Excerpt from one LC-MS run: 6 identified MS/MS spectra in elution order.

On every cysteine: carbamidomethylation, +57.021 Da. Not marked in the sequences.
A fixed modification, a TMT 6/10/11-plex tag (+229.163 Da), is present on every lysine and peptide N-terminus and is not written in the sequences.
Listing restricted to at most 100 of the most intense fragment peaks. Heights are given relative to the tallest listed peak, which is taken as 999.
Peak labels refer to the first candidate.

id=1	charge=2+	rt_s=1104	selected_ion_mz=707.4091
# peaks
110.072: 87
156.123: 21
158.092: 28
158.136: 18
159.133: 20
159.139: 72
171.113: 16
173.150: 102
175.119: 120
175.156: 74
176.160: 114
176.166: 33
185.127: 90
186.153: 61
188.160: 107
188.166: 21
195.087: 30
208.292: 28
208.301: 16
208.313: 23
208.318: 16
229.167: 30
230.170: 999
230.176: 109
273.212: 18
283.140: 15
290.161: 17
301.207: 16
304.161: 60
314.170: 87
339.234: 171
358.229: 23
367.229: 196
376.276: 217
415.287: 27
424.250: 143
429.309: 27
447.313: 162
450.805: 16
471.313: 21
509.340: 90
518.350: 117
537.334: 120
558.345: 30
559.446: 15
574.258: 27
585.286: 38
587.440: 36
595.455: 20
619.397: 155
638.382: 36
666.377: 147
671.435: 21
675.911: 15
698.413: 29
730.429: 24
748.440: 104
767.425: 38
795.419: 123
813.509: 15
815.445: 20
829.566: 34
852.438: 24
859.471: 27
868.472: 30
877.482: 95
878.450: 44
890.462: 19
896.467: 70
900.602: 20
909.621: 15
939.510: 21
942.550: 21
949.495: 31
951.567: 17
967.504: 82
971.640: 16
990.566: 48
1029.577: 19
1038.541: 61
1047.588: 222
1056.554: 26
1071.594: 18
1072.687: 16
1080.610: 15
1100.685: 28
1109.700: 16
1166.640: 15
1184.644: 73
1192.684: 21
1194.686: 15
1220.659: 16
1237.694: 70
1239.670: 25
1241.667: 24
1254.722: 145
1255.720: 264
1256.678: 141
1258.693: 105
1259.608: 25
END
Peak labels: 376.276 y1, 447.313 y2, 518.350 y3, 619.397 y4, 748.440 y5, 877.482 y6, 990.566 y7, 1047.588 y8, 367.229 b1, 424.250 b2, 537.334 b3, 666.377 b4, 795.419 b5, 896.467 b6, 967.504 b7, 1038.541 b8, 730.429 y5-H2O, 859.471 y6-H2O, 1029.577 y8-H2O, 878.450 b6-H2O, 949.495 b7-H2O, 339.234 a1, 509.340 a3, 638.382 a4, 767.425 a5, 868.472 a6, 939.510 a7, 110.072 H immonium, 230.170 cleaved tag
Possible peptides:
#1 HGLEETAAK | near certain, 99%

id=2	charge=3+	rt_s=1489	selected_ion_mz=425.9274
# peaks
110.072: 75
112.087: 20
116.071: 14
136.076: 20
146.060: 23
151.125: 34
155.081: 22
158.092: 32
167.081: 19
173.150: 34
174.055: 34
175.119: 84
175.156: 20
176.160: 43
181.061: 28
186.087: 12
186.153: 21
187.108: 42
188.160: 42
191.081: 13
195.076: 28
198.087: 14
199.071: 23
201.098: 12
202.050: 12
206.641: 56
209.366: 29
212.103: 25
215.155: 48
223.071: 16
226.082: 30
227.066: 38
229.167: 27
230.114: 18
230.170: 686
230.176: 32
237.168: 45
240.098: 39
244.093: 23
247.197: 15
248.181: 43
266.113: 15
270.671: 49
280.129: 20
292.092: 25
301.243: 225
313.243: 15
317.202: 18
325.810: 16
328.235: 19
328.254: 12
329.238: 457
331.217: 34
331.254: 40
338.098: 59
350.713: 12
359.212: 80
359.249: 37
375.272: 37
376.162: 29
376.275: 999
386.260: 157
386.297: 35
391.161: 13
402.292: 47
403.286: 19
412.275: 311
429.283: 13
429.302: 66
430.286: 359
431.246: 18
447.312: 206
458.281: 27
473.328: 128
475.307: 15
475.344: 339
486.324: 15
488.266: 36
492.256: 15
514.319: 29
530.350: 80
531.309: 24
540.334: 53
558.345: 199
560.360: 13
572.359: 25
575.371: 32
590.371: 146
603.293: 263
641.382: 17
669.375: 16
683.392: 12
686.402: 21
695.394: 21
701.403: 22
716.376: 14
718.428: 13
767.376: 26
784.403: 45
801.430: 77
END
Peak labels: 376.275 y1, 475.344 y2, 590.371 y3, 718.428 y4, 329.238 b1, 430.286 b2, 558.345 b3, 686.402 b4, 801.430 b5, 359.249 y1-NH3, 572.359 y3-H2O, 701.403 y4-NH3, 350.713 y4-H2O++, 412.275 b2-H2O, 540.334 b3-H2O, 669.375 b4-NH3, 784.403 b5-NH3, 301.243 a1, 402.292 a2, 530.350 a3, 212.103 int(TQ-H2O), 230.114 int(TQ), 244.093 int(QD), 230.170 cleaved tag
Possible peptides:
#1 VTQQDVK | near certain, 99%

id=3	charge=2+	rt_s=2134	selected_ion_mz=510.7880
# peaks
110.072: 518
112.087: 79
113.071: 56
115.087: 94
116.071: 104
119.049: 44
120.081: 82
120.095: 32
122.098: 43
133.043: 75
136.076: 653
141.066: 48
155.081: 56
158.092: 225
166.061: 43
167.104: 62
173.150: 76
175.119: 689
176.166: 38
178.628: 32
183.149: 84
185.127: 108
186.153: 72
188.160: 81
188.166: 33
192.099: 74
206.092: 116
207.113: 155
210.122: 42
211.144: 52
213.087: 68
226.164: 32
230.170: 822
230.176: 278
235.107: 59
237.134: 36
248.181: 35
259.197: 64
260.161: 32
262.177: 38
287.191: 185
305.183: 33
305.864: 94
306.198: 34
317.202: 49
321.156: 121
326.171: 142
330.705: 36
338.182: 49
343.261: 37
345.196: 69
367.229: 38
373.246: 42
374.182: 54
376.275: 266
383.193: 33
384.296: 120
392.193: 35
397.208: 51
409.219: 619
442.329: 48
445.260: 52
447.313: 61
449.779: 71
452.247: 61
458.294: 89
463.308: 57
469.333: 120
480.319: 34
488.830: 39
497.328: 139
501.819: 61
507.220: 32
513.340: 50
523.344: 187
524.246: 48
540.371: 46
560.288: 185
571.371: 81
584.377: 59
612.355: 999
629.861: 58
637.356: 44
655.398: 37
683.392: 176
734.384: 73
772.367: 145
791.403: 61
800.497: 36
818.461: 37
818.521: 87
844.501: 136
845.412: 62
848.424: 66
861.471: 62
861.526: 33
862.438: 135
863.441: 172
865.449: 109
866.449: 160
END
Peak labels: 175.119 y1, 338.182 y2, 409.219 y3, 524.246 y4, 734.384 y6, 287.191 b1, 497.328 b3, 612.355 b4, 683.392 b5, 158.092 y1-NH3, 321.156 y2-NH3, 392.193 y3-NH3, 507.220 y4-NH3, 259.197 a1, 469.333 a3, 655.398 a5, 326.171 int(PLD), 397.208 int(PLDA), 112.087 R-NH3 immonium, 136.076 Y immonium, 230.170 cleaved tag
Possible peptides:
#1 GPLDAYR | near certain, 99%

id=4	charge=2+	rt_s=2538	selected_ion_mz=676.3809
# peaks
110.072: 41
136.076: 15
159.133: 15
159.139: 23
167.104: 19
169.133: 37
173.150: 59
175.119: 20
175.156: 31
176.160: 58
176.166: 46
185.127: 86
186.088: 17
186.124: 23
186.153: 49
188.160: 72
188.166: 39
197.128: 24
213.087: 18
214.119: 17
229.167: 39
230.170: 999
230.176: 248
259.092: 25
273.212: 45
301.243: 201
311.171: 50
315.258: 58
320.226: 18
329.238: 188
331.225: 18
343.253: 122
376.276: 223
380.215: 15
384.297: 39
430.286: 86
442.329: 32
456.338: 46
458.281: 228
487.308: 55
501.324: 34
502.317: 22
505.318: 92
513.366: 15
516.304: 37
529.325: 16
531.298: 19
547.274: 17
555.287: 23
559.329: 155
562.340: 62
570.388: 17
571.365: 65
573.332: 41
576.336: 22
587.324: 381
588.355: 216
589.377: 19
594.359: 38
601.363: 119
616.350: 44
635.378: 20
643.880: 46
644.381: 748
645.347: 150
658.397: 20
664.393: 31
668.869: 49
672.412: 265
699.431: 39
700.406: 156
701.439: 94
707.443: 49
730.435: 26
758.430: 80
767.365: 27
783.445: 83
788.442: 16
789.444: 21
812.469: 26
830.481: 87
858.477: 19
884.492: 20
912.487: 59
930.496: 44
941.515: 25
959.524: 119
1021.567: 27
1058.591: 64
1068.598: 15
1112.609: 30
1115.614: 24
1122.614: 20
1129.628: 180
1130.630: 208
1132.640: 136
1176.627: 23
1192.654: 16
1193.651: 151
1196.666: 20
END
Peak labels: 376.276 y1, 505.318 y2, 329.238 b1, 458.281 b2, 587.324 b3, 700.406 b4, 487.308 y2-H2O, 588.355 y3-CH4SO, 701.439 y4-CH4SO, 830.481 y5-CH4SO, 959.524 y6-CH4SO, 783.445 b5-CH4SO, 912.487 b6-CH4SO, 301.243 a1, 430.286 a2, 559.329 a3, 672.412 a4, 644.381 precursor-CH4SO++, 230.170 cleaved tag
Possible peptides:
#1 VEEIM(ox)EK | near certain, 99%

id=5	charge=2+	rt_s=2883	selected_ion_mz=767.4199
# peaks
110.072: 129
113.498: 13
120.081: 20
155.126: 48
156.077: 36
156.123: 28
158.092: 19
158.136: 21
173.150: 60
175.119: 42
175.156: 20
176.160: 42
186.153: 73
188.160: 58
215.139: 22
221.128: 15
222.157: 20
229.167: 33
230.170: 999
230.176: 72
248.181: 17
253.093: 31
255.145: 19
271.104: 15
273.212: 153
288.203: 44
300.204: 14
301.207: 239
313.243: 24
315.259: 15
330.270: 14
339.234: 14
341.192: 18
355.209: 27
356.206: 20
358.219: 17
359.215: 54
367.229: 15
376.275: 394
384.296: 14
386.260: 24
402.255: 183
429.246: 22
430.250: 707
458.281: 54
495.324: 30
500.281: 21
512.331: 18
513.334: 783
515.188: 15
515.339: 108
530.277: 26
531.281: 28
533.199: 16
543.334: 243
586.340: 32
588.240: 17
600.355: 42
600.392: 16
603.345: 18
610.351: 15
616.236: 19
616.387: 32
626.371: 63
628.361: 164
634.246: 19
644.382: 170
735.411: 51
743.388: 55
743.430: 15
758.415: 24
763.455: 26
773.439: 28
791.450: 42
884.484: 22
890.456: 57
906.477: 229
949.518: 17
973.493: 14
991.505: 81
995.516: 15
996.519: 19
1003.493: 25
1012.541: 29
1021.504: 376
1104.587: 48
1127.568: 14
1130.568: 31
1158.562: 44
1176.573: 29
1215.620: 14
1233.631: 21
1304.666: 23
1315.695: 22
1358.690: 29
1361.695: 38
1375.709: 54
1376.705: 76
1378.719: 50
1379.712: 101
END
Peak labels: 376.275 y1, 513.334 y2, 628.361 y3, 743.388 y4, 890.456 y5, 991.505 y6, 1104.587 y7, 1233.631 y8, 301.207 b1, 430.250 b2, 543.334 b3, 644.382 b4, 791.450 b5, 906.477 b6, 1021.504 b7, 1158.562 b8, 495.324 y2-H2O, 610.351 y3-H2O, 973.493 y6-H2O, 1215.620 y8-H2O, 626.371 b4-H2O, 773.439 b5-H2O, 1003.493 b7-H2O, 273.212 a1, 402.255 a2, 515.339 a3, 616.387 a4, 763.455 a5, 1130.568 a8, 758.415 precursor-H2O++, 215.139 int(IT), 253.093 int(DH), 515.188 int(FDDH), 110.072 H immonium, 120.081 F immonium, 230.170 cleaved tag
Possible peptides:
#1 AEITFDDHK | near certain, 99%

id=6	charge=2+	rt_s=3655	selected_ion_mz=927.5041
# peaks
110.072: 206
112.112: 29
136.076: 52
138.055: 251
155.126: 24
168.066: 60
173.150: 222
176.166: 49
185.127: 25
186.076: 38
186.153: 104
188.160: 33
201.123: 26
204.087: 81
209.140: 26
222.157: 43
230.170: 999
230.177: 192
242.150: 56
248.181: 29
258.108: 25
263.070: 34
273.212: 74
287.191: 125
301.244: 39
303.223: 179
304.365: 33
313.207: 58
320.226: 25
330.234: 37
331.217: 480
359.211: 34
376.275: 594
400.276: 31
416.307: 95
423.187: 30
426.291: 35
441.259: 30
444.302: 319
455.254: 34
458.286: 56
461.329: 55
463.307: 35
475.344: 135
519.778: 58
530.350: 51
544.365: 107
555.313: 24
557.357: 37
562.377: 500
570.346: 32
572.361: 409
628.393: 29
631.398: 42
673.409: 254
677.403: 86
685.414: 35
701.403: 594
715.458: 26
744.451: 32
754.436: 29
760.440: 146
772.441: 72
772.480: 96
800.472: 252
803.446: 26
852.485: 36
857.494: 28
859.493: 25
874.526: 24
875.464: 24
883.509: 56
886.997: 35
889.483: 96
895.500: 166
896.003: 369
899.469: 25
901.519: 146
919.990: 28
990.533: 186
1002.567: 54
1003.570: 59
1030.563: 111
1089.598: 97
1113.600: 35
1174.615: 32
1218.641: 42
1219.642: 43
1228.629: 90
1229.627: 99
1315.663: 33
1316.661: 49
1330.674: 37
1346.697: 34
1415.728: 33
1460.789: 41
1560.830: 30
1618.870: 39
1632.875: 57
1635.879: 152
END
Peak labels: 376.275 y1, 475.344 y2, 562.377 y3, 677.403 y4, 331.217 b1, 444.302 b2, 572.361 b3, 701.403 b4, 800.472 b5, 901.519 b6, 1030.563 b7, 760.440 y5-CH4SO, 889.483 y6-CH4SO, 990.533 y7-CH4SO, 1089.598 y8-CH4SO, 1218.641 y9-CH4SO, 1346.697 y10-CH4SO, 426.291 b2-H2O, 883.509 b6-H2O, 1113.600 b8-CH4SO, 1228.629 b9-CH4SO, 1315.663 b10-CH4SO, 303.223 a1, 416.307 a2, 544.365 a3, 673.409 a4, 772.480 a5, 1002.567 a7, 895.500 precursor-CH4SO++, 230.170 cleaved tag, 1003.570 a7 iso1, 1219.642 y9-CH4SO iso1, 1229.627 b9-CH4SO iso1, 1316.661 b10-CH4SO iso1
Possible peptides:
#1 TLQEVTEM(ox)DSVK | near certain, 99%

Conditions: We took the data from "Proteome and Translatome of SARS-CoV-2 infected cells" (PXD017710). Taxon: Homo sapiens. Conditions of this sample: run type: fraction series; material: cells; fraction: 3. Cleaved with trypsin. MS instrument: Q Exactive HF | fragmentation: HCD.